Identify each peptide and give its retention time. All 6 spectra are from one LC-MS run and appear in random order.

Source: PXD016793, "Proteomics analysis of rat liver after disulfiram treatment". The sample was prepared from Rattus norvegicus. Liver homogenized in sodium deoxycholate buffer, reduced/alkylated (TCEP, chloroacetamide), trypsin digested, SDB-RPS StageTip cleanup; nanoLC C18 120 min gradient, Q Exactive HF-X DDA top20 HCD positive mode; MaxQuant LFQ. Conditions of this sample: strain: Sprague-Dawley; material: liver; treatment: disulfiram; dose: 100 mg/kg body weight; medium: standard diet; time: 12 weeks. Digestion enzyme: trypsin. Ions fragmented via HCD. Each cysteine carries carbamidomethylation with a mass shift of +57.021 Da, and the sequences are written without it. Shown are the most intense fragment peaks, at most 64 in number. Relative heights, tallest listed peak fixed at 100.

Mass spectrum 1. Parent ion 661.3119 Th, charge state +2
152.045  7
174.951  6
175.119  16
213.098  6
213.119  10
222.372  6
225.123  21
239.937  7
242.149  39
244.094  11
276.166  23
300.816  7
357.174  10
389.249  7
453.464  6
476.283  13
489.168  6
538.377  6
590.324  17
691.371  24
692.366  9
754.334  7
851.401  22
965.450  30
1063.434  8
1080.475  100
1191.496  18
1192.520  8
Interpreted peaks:
* 175.119 = y1
* 276.166 = y2
* 389.249 = y3
* 476.283 = y4
* 590.324 = y5
* 691.371 = y6
* 851.401 = y7
* 965.450 = y8
* 1080.475 = y9
* 242.149 = b2
* 357.174 = b3
* 1191.496 = y10-NH3
* 225.123 = b2-NH3
* 244.094 = int(QD)
Top hit: LQDNCTNSITR
P(correct): 99%
Recorded at 38.8 min

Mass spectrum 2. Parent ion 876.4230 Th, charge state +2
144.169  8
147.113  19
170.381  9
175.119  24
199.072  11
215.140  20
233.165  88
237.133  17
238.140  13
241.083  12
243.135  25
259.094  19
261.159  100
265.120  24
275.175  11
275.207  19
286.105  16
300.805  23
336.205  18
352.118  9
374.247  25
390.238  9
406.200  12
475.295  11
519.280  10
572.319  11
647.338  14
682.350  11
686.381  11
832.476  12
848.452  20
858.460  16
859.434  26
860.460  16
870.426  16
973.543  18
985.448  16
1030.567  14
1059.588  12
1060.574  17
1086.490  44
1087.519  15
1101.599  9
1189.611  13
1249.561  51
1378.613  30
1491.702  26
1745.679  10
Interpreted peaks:
* 147.113 = y1
* 275.207 = y2
* 390.238 = y3
* 519.280 = y4
* 682.350 = y5
* 870.426 = y7
* 985.448 = y8
* 1086.490 = y9
* 1249.561 = y10
* 1378.613 = y11
* 1491.702 = y12
* 261.159 = b2
* 374.247 = b3
* 233.165 = a2
* 215.140 = int(LE-CO)
* 243.135 = int(LE)
* 265.120 = int(YT)
* 406.200 = int(LEY)
Top hit: LFLEYTDTSYEDKK
P(correct): 99%
Recorded at 87.2 min

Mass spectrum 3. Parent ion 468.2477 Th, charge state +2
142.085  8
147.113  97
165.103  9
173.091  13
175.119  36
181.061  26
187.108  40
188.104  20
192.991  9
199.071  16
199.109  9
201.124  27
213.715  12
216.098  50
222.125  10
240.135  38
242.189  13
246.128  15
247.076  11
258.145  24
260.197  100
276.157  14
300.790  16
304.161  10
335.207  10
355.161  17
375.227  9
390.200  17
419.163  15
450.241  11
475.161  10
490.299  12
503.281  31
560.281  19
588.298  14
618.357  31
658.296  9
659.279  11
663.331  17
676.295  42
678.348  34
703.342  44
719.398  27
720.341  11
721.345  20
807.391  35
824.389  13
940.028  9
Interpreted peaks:
* 147.113 = y1
* 260.197 = y2
* 375.227 = y3
* 678.348 = y6
* 807.391 = y7
* 258.145 = b2
* 676.295 = b6
* 240.135 = b2-H2O
Top hit: KETAMDLK
P(correct): 98%
Recorded at 31.0 min

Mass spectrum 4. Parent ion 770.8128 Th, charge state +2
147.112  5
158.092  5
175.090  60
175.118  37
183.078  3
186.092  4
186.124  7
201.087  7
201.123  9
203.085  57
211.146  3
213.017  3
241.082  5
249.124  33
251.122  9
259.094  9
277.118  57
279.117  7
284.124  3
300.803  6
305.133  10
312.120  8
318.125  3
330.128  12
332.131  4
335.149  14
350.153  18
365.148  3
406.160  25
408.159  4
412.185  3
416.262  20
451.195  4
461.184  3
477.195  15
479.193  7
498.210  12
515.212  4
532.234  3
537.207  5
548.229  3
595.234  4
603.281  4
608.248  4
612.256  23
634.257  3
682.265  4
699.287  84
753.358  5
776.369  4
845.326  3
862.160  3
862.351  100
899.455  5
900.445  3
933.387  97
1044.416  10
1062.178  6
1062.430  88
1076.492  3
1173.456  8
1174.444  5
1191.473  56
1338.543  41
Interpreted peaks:
* 175.118 = y1
* 335.149 = y2
* 498.210 = y3
* 612.256 = y4
* 699.287 = y5
* 862.351 = y6
* 933.387 = y7
* 1062.430 = y8
* 1191.473 = y9
* 1338.543 = y10
* 203.085 = b2
* 350.153 = b3
* 479.193 = b4
* 158.092 = y1-NH3
* 318.125 = y2-NH3
* 595.234 = y4-NH3
* 682.265 = y5-NH3
* 845.326 = y6-NH3
* 1044.416 = y8-H2O
* 1173.456 = y9-H2O
* 1174.444 = y9-NH3
* 461.184 = b4-H2O
* 175.090 = a2
* 201.087 = int(EA)
* 241.082 = int(EE-H2O)
* 249.124 = int(FE-CO)
* 251.122 = int(MF-CO)
* 259.094 = int(EE)
* 277.118 = int(FE)
* 279.117 = int(MF)
* 312.120 = int(EEA-H2O)
* 330.128 = int(EEA)
* 365.148 = int(YSN)
* 406.160 = int(FEE)
* 408.159 = int(MFE)
* 477.195 = int(FEEA)
Top hit: AMFEEAYSNYCR
P(correct): 99%
Recorded at 80.3 min

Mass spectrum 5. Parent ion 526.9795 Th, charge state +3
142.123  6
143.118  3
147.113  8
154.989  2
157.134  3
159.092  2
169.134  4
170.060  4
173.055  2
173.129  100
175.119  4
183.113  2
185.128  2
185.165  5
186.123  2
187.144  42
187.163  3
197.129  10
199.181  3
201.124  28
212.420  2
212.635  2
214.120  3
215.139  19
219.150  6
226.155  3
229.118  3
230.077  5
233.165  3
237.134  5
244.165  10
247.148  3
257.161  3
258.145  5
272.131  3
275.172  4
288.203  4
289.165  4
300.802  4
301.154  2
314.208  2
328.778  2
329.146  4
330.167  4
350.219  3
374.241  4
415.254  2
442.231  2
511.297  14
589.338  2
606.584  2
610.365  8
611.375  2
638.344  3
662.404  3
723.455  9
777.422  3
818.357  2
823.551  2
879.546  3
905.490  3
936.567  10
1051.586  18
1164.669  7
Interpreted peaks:
* 147.113 = y1
* 275.172 = y2
* 374.241 = y3
* 511.297 = y4
* 610.365 = y5
* 723.455 = y6
* 879.546 = y8
* 936.567 = y9
* 1051.586 = y10
* 1164.669 = y11
* 201.124 = b2
* 314.208 = b3
* 415.254 = b4
* 257.161 = y2-H2O
* 258.145 = y2-NH3
* 183.113 = b2-H2O
* 173.129 = a2
* 173.055 = int(DG)
* 187.144 = int(IT-CO)
* 197.129 = int(IT-H2O)
* 214.120 = int(GGV)
* 215.139 = int(IT)
* 229.118 = int(LD)
* 230.077 = int(DGG)
* 237.134 = int(VH)
* 329.146 = int(DGGV)
* 330.167 = int(TLD)
* 350.219 = int(LVH)
Top hit: SIITLDGGVLVHVQK
P(correct): 99%
Recorded at 110.0 min

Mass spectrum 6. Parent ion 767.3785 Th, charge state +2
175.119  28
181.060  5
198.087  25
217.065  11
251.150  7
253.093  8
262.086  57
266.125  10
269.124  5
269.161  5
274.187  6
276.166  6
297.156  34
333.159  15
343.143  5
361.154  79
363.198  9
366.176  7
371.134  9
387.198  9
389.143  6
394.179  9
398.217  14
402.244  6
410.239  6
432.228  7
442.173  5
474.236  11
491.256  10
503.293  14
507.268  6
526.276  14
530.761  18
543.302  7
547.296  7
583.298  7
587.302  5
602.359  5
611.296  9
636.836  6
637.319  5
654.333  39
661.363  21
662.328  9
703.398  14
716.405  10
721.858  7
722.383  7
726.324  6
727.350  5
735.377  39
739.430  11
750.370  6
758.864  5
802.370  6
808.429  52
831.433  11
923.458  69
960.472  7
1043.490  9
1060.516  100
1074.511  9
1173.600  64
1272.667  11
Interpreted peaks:
* 175.119 = y1
* 276.166 = y2
* 363.198 = y3
* 491.256 = y4
* 661.363 = y6
* 808.429 = y7
* 923.458 = y8
* 1060.516 = y9
* 530.761 = y9 2+
* 1173.600 = y10
* 587.302 = y10 2+
* 1272.667 = y11
* 636.836 = y11 2+
* 262.086 = b2
* 361.154 = b3
* 474.236 = b4
* 611.296 = b5
* 726.324 = b6
* 1043.490 = b9
* 198.087 = b2-CH4SO
* 297.156 = b3-CH4SO
* 343.143 = b3-H2O
* 410.239 = b4-CH4SO
* 547.296 = b5-CH4SO
* 662.328 = b6-CH4SO
* 333.159 = a3
* 583.298 = a5
* 735.377 = precursor-CH4SO 2+
* 758.864 = precursor-NH3 2+
* 251.150 = int(LH)
* 253.093 = int(HD)
* 366.176 = int(LHD)
Top hit: M[+15.9949]NVLHDFGIQSTR
P(correct): 99%
Recorded at 80.9 min